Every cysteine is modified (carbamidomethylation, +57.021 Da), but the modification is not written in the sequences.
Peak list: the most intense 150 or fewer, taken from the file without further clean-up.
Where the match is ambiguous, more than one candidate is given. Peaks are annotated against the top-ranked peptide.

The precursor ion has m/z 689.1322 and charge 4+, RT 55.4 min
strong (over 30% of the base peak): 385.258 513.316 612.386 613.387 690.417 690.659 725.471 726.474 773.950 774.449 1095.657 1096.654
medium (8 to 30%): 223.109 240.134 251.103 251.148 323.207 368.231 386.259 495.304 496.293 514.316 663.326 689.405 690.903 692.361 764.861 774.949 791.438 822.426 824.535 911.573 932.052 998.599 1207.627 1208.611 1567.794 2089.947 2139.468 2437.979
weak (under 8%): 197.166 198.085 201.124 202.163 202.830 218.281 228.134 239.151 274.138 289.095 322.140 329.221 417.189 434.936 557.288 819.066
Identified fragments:
385.258  y3+ +PLR
513.316  y4+ +Q
612.386  y5+ +V
725.471  y6+ +L
824.535  y7+ +V
911.573  y8+ +S
998.599  y9+ +S
1095.657  y10+ +P
773.950  y14++
329.221  b3+ +KLS
692.361  b6+ +YAE
791.438  b7+ +V
1207.627  b10+ +CQK
368.231  y3-NH3+
495.304  y4-H2O+
496.293  y4-NH3+
201.124  internal LS
223.109  internal SY-CO
228.134  internal VQ
251.103  internal SY
289.095  internal CQ
322.140  internal SYA
323.207  internal KPP
386.259  y3+ M+1
514.316  y4+ M+1
613.387  y5+ M+1
726.474  y6+ M+1
774.449  y14++ M+1
774.949  y14++ M+2
1096.654  y10+ M+1
Possible identities:
1) KLSYAEVCQKPPKEPSSVLVQPLR (very strong)
Modified residues: only the fixed ones | Calculated mass: 2752.4946 Da | Precursor error: +1.9 ppm | Intensity explained: 74% | Cleavages seen: 12 of 23 | Taxon: Homo sapiens

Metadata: Sample species: Homo sapiens. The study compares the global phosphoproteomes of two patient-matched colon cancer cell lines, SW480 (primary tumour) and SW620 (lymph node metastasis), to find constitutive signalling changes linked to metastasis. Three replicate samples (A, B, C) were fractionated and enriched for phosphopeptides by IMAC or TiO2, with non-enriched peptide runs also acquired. Sample details: material: cultured colon cancer cells; method: Q Exactive LC-MS/MS. Proteins were subjected to digestion with trypsin. Fragmentation was carried out by HCD.